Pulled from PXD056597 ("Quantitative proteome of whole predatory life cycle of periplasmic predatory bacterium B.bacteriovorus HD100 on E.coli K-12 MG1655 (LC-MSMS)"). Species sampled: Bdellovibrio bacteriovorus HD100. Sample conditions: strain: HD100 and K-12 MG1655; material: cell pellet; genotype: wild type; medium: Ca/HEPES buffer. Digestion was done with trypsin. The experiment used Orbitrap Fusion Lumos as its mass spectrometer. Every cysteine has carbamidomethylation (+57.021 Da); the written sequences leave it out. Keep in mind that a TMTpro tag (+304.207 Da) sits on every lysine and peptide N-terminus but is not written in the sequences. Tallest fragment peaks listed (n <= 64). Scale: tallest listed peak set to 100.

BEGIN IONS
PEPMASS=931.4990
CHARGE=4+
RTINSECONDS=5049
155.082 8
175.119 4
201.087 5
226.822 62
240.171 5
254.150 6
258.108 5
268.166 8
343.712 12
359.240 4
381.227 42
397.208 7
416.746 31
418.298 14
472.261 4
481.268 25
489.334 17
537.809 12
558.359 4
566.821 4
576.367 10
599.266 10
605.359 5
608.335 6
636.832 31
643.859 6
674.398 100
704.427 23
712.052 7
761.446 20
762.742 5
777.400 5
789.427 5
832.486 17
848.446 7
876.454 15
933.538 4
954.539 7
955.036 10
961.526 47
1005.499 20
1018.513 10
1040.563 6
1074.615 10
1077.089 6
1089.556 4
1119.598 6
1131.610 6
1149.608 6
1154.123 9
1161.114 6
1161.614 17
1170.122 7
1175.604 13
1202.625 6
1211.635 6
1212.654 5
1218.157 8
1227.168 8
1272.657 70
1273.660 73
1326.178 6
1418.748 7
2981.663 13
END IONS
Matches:
- LASQGAELGTANGKGDASTLPGIESDPFAALR - 99%
Modified residues: only the fixed ones
Explained intensity: 59%
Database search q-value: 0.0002
Taxon: Bdellovibrio bacteriovorus
Observed mass: 3721.967 Da
Order not shown by the fragments: G9-L20, G22-I23, P27-A29, A30-L31
Peak labels: y6 = 674.398 | y12 M+1 = 1273.660 | y12 = 1272.657 | b7 = 961.526 | y12²⁺ = 636.832 | b4 = 704.427 | b5 = 761.446 | y9 = 1005.499 | b2 = 489.334 | b6 = 832.486 | y8 = 876.454 | b1 = 418.298 | y11 = 1175.604 | b3 = 576.367 | b8 = 1074.615 | int PGIESD = 599.266 | int PG = 155.082 | int LPG = 268.166 | int PGIE = 397.208 | b19-NH3²⁺ = 1161.114 | y7 = 789.427 | int KGD = 605.359 | int GAE = 258.108 | int AE = 201.087 | y1 = 175.119 | a7 = 933.538 | y3 = 359.240 | b3-H2O = 558.359